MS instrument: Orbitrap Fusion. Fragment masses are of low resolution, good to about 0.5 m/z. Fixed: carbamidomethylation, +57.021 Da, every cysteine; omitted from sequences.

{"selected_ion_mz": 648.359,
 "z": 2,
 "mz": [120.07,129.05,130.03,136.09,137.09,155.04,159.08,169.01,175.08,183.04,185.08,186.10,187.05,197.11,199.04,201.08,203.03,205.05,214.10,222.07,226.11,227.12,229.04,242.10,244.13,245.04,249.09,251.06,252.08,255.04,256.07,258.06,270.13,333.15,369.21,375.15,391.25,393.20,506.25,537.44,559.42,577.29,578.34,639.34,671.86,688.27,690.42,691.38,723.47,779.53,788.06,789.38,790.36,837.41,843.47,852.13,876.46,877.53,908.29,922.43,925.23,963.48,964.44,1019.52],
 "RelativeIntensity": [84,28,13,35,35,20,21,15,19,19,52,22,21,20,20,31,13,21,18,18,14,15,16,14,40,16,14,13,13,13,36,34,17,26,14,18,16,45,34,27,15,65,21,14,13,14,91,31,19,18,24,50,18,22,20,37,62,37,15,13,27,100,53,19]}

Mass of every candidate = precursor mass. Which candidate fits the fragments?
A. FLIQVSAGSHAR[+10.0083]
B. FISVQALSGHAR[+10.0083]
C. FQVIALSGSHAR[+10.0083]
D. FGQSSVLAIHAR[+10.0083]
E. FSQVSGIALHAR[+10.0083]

D, that is, FGQSSVLAIHAR[+10.0083].

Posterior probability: 99%
Interpreted peaks: y1 185.08, b2 205.05, y2 256.07, b3 333.15, y3-H2O 375.15, y3 393.20, y4 506.25, y5 577.29, y5 M+1 578.34, p-H2O++ 639.34, y6 690.42, y6 M+1 691.38, y7 789.38, y8 876.46, y8 M+1 877.53, y9 963.48, y9 M+1 964.44